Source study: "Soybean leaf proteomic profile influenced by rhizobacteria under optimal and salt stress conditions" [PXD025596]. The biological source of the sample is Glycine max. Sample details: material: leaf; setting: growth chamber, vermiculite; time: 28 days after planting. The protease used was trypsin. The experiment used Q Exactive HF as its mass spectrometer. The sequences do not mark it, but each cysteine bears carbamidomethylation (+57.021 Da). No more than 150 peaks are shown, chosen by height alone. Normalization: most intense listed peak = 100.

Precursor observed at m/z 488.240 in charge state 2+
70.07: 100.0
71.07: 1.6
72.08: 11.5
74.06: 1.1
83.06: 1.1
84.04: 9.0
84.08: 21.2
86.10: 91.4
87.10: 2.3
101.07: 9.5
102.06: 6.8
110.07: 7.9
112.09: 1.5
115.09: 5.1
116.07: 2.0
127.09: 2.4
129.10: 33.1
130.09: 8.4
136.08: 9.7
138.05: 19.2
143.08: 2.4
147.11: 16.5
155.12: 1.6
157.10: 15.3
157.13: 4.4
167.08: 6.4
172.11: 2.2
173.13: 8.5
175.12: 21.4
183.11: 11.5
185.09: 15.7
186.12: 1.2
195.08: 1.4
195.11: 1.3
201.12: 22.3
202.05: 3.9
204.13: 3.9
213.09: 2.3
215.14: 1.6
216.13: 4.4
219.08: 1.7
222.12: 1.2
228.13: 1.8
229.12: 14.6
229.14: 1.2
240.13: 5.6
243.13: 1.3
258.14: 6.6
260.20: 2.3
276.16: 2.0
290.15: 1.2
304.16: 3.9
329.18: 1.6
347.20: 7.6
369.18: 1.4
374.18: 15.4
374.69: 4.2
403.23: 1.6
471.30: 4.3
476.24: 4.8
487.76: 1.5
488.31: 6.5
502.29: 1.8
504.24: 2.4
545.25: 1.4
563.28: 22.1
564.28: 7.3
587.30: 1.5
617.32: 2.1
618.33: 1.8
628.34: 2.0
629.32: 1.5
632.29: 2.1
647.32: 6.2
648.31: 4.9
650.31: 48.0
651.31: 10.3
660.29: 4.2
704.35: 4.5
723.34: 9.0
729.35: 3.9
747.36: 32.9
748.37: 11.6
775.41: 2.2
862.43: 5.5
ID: LDPSSETAR
Confidence in the match: high, 99%
Other possibilities: none in contention
PTMs: none | Formula: C39H66N12O17 | Matched intensity: 62% | Taxon: Glycine max | Residues whose order the peaks leave open: L1-D2, T7-A8
Matched peaks:
175.12: y1
347.20: y3
476.24: y4
563.28: y5
650.31: y6
747.36: y7
374.18: y7^2+
229.12: b2
632.29: y6-H2O
729.35: y7-H2O
201.12: a2
157.10: int. PS-CO
167.08: int. PS-H2O
185.09: int. PS
213.09: int. DP
70.07: P immonium
74.06: T immonium
84.04: E-H2O immonium
86.10: L/I immonium
102.06: E immonium
112.09: R-NH3 immonium
71.07: P immonium 13C
87.10: L/I immonium 13C
374.69: y7^2+ 13C
564.28: y5 13C
651.31: y6 13C
748.37: y7 13C